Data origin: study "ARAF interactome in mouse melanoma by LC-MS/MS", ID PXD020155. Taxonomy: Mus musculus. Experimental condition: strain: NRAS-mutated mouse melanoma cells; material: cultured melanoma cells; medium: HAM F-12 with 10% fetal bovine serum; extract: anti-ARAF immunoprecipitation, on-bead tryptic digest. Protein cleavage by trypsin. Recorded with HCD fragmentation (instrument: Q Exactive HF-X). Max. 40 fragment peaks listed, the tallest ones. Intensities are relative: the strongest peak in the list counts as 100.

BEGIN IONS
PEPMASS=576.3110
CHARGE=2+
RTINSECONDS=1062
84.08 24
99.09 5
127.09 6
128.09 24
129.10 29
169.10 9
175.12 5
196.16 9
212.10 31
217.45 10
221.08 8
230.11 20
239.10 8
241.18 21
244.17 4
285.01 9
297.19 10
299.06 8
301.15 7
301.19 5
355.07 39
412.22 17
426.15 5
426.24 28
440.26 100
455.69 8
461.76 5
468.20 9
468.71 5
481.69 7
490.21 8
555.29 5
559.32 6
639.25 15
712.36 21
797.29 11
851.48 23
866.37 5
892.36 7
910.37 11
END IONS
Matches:
1) ASAAPAKDPPAR, probability 0.90
Molecular formula: C49H82N16O16; Monoisotopic mass: 1150.6095 Da; Species: Mus musculus; Neutral mass: 1150.607 Da
Annotated peaks:
| m/z | ion |
|---|---|
| 175.12 | y(1) |
| 440.26 | y(4) |
| 555.29 | y(5) |
| 851.48 | y(8) |
| 426.24 | y(8)²⁺ |
| 461.76 | y(9)²⁺ |
| 230.11 | b(3) |
| 301.15 | b(4) |
| 712.36 | b(8) |
| 212.10 | b(3)-H2O |
| 169.10 | int(AP) |
| 297.19 | int(PAK) |
| 412.22 | int(PAKD) |
| 84.08 | imm(K-NH3) |